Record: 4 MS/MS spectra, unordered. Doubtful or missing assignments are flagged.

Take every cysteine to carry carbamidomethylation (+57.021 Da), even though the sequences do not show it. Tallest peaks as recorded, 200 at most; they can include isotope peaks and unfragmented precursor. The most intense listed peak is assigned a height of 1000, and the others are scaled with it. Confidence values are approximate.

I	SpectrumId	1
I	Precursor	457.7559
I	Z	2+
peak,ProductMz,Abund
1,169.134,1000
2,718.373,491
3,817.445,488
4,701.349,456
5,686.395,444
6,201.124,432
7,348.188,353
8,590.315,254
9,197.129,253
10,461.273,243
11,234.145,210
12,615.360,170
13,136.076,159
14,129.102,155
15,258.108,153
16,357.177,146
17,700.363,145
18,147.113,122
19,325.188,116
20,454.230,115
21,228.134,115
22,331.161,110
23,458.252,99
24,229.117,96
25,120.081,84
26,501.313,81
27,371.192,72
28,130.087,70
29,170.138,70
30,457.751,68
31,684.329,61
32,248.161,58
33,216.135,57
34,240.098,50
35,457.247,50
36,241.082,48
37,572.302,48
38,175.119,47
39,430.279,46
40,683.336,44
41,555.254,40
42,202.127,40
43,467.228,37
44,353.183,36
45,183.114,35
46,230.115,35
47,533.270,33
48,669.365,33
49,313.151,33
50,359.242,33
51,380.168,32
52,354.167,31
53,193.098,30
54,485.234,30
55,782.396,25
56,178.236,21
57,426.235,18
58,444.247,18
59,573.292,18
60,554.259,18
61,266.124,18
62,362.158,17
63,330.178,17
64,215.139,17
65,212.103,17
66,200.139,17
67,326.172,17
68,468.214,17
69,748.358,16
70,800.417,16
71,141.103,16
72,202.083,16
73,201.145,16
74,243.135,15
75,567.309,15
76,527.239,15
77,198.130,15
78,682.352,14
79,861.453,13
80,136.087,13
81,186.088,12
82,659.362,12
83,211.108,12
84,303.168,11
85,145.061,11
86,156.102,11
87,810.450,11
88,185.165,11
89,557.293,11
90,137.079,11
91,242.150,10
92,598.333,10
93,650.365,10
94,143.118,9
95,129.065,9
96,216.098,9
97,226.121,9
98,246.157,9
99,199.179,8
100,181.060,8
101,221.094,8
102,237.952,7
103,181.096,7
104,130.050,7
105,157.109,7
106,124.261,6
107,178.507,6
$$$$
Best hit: DIANAALAR
Estimated confidence: 90%
Molecular formula: C38H67N13O13
Precursor error: -1.0 ppm
Bonds covered: 7 of 8
Order not shown by the fragments: D1-I2
Annotation: 175.119 = y1+ | 246.157 = y2+ | 359.242 = y3+ | 430.279 = y4+ | 501.313 = y5+ | 615.360 = y6+ | 686.395 = y7+ | 229.117 = b2+ | 485.234 = b5+ | 669.365 = b7+ | 157.109 = y1-H2O+ | 598.333 = y6-NH3+ | 211.108 = b2-H2O+ | 467.228 = b5-H2O+ | 468.214 = b5-NH3+ | 201.124 = a2+ | 202.127 = a2+ isotope

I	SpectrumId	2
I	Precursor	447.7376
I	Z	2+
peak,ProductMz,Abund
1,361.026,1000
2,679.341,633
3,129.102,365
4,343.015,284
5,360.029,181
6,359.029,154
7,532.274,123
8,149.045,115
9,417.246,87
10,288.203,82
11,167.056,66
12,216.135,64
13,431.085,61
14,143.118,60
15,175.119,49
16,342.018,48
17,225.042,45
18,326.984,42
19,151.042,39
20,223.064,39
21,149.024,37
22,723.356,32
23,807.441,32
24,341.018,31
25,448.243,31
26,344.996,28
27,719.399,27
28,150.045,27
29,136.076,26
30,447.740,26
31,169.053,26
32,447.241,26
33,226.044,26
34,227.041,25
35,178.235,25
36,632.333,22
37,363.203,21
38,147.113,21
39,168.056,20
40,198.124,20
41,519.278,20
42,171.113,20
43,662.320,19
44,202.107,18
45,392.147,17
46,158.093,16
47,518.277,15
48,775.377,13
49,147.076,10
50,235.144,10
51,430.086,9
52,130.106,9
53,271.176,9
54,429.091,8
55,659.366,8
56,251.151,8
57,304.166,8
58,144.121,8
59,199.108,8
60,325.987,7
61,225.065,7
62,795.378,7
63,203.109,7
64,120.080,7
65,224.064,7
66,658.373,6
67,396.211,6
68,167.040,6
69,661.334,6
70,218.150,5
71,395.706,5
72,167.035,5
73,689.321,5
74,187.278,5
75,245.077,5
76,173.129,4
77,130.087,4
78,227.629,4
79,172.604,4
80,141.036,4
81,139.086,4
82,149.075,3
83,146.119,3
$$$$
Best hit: SKFDELR
Estimated confidence: 95%
Molecular formula: C39H63N11O13
Precursor error: -0.0 ppm
Bonds covered: 6 of 6
Order not shown by the fragments: none
Annotation: 175.119 = y1+ | 288.203 = y2+ | 417.246 = y3+ | 532.274 = y4+ | 679.341 = y5+ | 807.441 = y6+ | 216.135 = b2+ | 363.203 = b3+ | 158.093 = y1-NH3+ | 271.176 = y2-NH3+ | 661.334 = y5-H2O+ | 662.320 = y5-NH3+ | 395.706 = y6-NH3++ | 198.124 = b2-H2O+ | 199.108 = b2-NH3+ | 447.740 = parent++ | 392.147 = int. FDE | 120.080 = imm(F)

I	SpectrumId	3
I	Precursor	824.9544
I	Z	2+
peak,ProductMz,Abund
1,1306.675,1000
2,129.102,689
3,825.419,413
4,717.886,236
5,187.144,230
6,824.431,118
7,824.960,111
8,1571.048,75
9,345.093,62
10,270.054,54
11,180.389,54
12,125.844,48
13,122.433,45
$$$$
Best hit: KITVGQSPTEKGFTR
Estimated confidence: 60%
Annotation: 1306.675 = y12+ | 824.960 = parent++

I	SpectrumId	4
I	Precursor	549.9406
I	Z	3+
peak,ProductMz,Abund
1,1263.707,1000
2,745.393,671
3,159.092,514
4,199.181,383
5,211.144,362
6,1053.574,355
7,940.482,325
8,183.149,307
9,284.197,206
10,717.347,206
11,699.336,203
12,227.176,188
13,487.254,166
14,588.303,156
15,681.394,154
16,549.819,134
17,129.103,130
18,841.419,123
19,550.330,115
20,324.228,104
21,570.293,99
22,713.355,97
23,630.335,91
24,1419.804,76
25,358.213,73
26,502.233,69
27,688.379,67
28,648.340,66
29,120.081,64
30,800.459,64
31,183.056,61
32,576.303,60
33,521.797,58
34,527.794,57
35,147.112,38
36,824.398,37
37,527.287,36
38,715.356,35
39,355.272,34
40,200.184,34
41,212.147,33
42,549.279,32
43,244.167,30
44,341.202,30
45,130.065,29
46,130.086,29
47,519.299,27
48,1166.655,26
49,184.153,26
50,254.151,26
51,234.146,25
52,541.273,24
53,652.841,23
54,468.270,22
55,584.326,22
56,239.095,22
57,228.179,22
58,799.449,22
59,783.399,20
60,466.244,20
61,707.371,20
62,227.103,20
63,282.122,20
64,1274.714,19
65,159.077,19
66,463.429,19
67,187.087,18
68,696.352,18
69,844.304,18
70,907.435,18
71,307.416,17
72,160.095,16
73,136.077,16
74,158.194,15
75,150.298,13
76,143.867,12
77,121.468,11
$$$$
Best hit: unknown

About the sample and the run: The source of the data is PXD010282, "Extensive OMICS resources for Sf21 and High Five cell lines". Species listed for the study: Spodoptera frugiperda and Trichoplusia ni. Proteolysis was carried out with trypsin. These are deconvoluted peaks, so an ion of higher charge, the precursor included, can appear at its 1+ m/z.